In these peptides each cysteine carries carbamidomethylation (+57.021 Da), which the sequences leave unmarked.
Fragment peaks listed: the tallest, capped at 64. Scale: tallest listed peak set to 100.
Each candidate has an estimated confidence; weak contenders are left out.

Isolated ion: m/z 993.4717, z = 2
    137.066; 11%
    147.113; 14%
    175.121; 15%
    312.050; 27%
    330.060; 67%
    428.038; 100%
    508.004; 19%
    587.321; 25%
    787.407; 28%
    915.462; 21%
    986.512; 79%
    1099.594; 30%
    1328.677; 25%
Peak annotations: {"175.121": "y1 +R", "587.321": "y6", "787.407": "y8 +AE", "915.462": "y9 +Q", "986.512": "y10 +A", "1099.594": "y11 +L"}
Peptide: EDGNGWDLLAQAEGALGNR
How sure: 0.90
Could also be: none found
Mods: none
Elemental formula: C83H128N26O31
Calculated mass: 1984.9239 Da
Intensity explained: 43%
Bonds covered: 6 of 18
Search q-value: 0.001
Order not fixed by the main ion series: E1-L8, A12-E13, G14-N18

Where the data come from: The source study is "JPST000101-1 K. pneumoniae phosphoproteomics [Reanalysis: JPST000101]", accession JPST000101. The sample derives from Klebsiella pneumoniae. Recorded for this sample: extract: phosphopeptide enrichment. Proteolytic enzyme: trypsin. Acquisition was done on TripleTOF 5600.